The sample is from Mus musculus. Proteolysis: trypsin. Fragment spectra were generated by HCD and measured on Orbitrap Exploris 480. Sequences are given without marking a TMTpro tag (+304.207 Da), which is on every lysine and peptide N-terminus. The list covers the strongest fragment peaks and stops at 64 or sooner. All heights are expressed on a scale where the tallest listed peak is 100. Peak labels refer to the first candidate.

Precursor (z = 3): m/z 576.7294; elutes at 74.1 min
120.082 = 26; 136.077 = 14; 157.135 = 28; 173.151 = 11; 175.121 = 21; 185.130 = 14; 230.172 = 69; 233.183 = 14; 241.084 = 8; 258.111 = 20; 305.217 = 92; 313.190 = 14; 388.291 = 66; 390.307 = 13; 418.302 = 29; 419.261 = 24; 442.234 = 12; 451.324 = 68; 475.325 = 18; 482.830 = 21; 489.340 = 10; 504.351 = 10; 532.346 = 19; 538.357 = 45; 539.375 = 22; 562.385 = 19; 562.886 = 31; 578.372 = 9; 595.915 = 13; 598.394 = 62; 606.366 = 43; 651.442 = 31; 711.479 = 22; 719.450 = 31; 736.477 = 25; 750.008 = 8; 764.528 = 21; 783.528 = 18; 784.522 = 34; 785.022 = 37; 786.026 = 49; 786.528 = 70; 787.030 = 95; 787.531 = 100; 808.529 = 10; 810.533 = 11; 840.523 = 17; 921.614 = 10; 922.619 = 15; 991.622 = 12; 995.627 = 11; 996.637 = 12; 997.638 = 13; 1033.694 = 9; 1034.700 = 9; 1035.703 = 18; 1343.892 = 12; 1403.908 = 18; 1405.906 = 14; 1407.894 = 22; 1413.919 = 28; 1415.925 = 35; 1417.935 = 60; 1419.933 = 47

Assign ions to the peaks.
y1 = 451.324; y2 = 538.357; y3 = 651.442; y4 = 764.528; b1 = 419.261; b2 = 532.346; b3²⁺ = 482.830; b4²⁺ = 539.375; b5²⁺ = 595.915; a2 = 504.351; whole tag = 305.217

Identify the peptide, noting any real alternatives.
NIKIISK, high

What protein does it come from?
Pyruvate kinase PKM (Pkm, P52480), residues 264 to 270.

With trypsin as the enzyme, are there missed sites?
Missed after K3; count 1.